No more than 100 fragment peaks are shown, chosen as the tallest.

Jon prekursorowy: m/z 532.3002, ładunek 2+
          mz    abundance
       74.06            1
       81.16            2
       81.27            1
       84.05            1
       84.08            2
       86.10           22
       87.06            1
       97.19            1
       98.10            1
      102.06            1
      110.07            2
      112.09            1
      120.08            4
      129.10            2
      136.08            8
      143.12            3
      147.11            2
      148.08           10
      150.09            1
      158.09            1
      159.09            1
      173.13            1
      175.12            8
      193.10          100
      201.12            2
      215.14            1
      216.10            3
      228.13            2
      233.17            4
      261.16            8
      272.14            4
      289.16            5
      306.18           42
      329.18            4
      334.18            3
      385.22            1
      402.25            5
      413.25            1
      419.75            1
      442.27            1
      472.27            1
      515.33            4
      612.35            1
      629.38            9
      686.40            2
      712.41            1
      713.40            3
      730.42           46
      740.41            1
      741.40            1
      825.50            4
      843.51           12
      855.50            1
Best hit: (+57.02)-YLTNLLNR, 0.85; or something else, 0.15
Mods: carbamidomethylation on the N-terminus
Molecular formula: C47H78N14O14
Calculated monoisotopic mass: 1062.5822 Da
Mass error: +3.4 ppm
Share of listed intensity explained: 83%
Residues the ladder does not order: none
Annotated peaks: 193.10 (a1) | 730.42 (y6) | 306.18 (a2) | 86.10 (immonium L/I) | 843.51 (y7) | 629.38 (y5) | 175.12 (y1) | 136.08 (immonium Y) | 289.16 (y2) | 402.25 (y3) | 515.33 (y4) | 329.18 (internal LTN) | 825.50 (y7-H2O) | 272.14 (y2-NH3) | 216.10 (internal TN) | 334.18 (b2) | 713.40 (y6-NH3) | 228.13 (internal NL) | 158.09 (y1-NH3) | 74.06 (immonium T) | 87.06 (immonium N) | 112.09 (immonium R-NH3) | 385.22 (y3-NH3) | 413.25 (y7-H2O(2+)) | 712.41 (y6-H2O) | 442.27 (internal LTNL) | 215.14 (internal LT) | 612.35 (y5-NH3)

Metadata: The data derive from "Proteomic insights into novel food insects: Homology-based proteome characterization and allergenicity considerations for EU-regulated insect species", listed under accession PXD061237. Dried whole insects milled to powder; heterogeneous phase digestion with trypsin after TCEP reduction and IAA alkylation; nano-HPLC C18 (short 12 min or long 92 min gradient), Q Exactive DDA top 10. The sample: material: dried whole insect powder. Digestion enzyme: trypsin. Acquisition instrument: Q Exactive HF.